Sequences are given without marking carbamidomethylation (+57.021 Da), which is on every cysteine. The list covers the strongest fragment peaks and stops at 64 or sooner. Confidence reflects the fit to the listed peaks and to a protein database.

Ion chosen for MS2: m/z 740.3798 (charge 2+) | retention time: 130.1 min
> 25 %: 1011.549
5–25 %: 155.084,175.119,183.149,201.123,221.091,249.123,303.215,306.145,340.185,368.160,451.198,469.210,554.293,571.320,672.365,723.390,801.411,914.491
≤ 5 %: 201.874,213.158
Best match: YGFTPIETPAVER
Conf.: 0.99
PTMs: none
Error: +3.0 ppm
Explained intensity: 81%
Bond coverage: 8 of 12
Observed mass: 1478.745 Da
Peak assignments:
1011.549 y9
801.411 y7
571.320 y5
175.119 y1
368.160 b3
914.491 y8
672.365 y6
221.091 b2
306.145 int(GFT)
249.123 int(FT)
469.210 b4
554.293 y5-NH3
451.198 b4-H2O
340.185 int(PIE)

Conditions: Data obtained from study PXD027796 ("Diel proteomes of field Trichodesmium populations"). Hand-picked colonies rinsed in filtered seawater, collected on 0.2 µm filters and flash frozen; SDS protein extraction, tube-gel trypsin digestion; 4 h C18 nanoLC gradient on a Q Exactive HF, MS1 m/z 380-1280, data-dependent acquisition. Sample conditions: organism: Trichodesmium; material: colonies of mixed morphology; setting: open ocean surface, subtropical Atlantic; extract: SDS protein extract, tryptic digest. Enzymatic digestion was performed using trypsin. Acquisition instrument: Q Exactive HF.